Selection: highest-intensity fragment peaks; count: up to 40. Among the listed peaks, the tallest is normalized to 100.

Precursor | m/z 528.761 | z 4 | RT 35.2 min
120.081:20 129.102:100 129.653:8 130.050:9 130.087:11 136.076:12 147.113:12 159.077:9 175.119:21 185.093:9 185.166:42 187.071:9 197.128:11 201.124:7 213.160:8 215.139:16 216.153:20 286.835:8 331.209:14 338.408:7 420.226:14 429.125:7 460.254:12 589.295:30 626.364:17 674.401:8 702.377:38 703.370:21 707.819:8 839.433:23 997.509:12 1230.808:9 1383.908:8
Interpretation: VLESKDADDAASAHIEEGVR
Confidence: 0.90
Mods: none
Elemental formula: C87H142N26O35
Calculated mass: 2111.0131 Da
Intensity explained: 38%
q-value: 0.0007
Observed mass: 2111.015 Da
Order taken from the database: V1-L2, E3-A11, S12-A13, G18-V19
Peaks accounted for: 175.119: y1; 185.166: a2; 213.160: b2; 331.209: y3; 420.226: y7++; 460.254: y4; 589.295: y5; 702.377: y6; 839.433: y7; 997.509: y9

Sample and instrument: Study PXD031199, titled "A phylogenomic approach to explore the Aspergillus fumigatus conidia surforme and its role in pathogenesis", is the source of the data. Recorded for this sample: material: conidial surface peptides (trypsin shaving); medium: potato dextrose agar. Proteolysis: trypsin. MS/MS acquired on Q Exactive HF.